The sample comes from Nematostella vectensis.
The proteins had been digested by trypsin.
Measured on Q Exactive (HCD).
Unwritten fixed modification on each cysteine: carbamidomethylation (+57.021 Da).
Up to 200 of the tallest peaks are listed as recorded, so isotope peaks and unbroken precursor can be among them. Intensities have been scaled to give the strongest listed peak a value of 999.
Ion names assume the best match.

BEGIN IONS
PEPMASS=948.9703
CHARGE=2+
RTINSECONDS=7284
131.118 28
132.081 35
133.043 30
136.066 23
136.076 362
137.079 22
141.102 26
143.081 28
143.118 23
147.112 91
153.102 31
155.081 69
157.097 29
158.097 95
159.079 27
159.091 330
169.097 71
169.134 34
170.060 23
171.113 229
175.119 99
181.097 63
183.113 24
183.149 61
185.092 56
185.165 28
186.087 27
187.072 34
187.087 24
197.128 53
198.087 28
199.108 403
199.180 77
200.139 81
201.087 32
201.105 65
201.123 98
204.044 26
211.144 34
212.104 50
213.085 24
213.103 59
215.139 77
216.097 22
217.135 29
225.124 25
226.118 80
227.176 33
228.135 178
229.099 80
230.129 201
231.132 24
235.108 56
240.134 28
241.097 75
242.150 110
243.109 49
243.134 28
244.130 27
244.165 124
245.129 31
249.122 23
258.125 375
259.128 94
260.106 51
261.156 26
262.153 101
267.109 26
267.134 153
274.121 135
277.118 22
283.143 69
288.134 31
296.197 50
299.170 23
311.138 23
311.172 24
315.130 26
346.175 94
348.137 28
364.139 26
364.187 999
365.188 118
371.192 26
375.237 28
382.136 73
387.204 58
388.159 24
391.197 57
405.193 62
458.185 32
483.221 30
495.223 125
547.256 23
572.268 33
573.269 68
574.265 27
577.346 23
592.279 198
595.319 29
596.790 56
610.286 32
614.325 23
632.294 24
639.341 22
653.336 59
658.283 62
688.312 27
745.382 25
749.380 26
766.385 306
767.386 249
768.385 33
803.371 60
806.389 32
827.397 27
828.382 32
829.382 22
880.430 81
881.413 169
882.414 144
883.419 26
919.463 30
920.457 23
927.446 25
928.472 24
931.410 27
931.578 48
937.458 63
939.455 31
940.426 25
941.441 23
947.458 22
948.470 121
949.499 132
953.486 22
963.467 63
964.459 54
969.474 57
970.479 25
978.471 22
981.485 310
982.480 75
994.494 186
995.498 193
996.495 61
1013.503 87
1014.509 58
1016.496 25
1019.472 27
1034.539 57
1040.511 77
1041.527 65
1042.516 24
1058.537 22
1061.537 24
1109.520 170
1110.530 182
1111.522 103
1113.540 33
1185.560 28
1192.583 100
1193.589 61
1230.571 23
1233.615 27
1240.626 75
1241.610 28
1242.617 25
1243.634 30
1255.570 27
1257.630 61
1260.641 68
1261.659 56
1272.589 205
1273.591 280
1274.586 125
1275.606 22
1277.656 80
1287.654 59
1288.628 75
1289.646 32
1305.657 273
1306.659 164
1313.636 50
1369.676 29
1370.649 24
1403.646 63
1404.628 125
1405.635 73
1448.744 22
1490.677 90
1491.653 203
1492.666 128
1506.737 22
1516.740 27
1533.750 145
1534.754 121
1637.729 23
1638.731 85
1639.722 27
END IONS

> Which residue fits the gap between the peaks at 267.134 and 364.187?
The residue matching the gap of 97.053 is proline (P), residue mass 97.053.

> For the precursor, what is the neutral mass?
In daltons, 1895.926, from (m/z − 1.00728) × 2.

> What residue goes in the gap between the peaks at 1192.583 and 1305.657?
The interval measures 113.074 and matches leucine or isoleucine (L/I), residue mass 113.084.

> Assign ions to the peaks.
267.13 (y2 +TF); 364.19 (y3 +P); 495.22 (y4 +M); 592.28 (y5 +P); 274.12 (b2 +LC); 387.20 (b3 +L); 880.43 (b7); 981.49 (b8 +T); 1192.58 (b10 +PN); 596.79 (b10^2); 1305.66 (b11 +I); 653.34 (b11^2); 1533.75 (b13 +PM); 249.12 (y2-18); 346.18 (y3-18); 963.47 (b8-18); 964.46 (b8-17); 1287.65 (b11-18); 1288.63 (b11-17); 1516.74 (b13-17); 953.49 (a8); 1277.66 (a11); 133.04 (Imm-C(cam)); 365.19 (y3 isotope); 982.48 (b8 isotope); 1193.59 (b10 isotope); 1306.66 (b11 isotope); 1534.75 (b13 isotope)

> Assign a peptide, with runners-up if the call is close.
LCLLENHTPNIPMPTF
Confidence: 0.95

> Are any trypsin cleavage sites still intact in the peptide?
Missed sites: 0.

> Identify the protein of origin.
ornithine carbamoyltransferase (NEMVEDRAFT_v1g182282, A7RV06), residues 354 to 369.

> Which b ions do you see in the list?
b2, b3, b7, b8, b10, b11 and b13.

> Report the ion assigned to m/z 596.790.
m/z 596.790 is b10^2: the first 10 residues (LCLLENHTPN), charge 2+.